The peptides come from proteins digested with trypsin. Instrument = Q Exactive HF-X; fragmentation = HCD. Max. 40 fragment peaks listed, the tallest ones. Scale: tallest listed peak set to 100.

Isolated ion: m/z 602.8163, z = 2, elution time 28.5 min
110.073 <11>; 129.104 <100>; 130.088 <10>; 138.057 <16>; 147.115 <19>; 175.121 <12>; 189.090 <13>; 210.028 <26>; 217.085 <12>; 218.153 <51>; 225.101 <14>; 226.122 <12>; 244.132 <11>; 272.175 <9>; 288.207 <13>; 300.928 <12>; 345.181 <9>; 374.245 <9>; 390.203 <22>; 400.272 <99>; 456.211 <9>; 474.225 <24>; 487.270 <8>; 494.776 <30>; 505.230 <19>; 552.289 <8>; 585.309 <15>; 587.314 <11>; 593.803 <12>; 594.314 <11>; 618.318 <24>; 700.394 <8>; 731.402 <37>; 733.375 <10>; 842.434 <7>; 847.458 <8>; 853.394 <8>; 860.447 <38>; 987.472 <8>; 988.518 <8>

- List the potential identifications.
  TDKELIDGDAK (confidence 99%)

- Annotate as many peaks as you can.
  - y1-H2O, 129.104
- y2, 218.153
- y8, 860.447
- y7, 731.402
- y9++, 494.776
- y6, 618.318
- b4, 474.225
- y4, 390.203
- y1, 147.115
- y5, 505.230
- a2, 189.090
- b2, 217.085
- precursor-H2O++, 593.803
- int. DK, 244.132
- b5, 587.314
- y1-NH3, 130.088
- b4-H2O, 456.211
- b3, 345.181
- b6, 700.394
- y10++, 552.289
- b9, 987.472
- y8-H2O, 842.434

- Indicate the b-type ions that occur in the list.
  b2, b3, b4, b5, b6 and b9.

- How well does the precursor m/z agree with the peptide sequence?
  With a calculated m/z of 602.8064, the error comes to +16.4 ppm.

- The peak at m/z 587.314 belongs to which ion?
  The m/z 587.314 peak is b5, meaning the first 5 residues (TDKEL), charge 1+.

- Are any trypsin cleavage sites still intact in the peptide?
  After K3; 1 in total.